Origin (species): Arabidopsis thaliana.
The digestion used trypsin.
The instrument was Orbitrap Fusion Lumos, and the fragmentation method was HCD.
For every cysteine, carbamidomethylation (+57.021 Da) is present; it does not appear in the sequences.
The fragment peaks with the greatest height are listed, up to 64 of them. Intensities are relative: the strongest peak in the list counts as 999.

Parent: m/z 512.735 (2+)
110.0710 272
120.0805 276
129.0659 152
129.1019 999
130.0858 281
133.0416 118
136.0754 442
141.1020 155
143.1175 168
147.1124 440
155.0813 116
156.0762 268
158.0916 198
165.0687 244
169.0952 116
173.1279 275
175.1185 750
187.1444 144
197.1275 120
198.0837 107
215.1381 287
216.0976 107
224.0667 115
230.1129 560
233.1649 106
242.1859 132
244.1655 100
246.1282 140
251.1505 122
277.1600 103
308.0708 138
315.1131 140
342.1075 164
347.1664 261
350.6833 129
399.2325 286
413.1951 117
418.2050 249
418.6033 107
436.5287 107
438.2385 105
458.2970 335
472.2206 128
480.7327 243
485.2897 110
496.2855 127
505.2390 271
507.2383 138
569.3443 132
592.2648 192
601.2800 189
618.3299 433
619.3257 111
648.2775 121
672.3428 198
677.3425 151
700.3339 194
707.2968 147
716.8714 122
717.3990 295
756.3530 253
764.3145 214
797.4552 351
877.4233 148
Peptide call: M(ox)CVCPTLK 99%
Intensity explained: 27%; Protein: 2S seed storage protein 5 (SESA5, Q9FH31); Protein positions: 112-119; Taxon: Arabidopsis thaliana; Precursor neutral mass: 1023.455 Da
Peak identities: 147.1124 is y(1) +K, 458.2970 is y(4) +PTL, 618.3299 is y(5) +C, 717.3990 is y(6) +V, 877.4233 is y(7) +C, 308.0708 is b(2) +M(ox)C, 129.1019 is y(1)-H2O, 130.0858 is y(1)-NH3, 242.1859 is y(2)-H2O, 350.6833 is y(6)-NH3 2+, 480.7327 is precursor-CH4SO 2+, 133.0416 is immonium C(cam)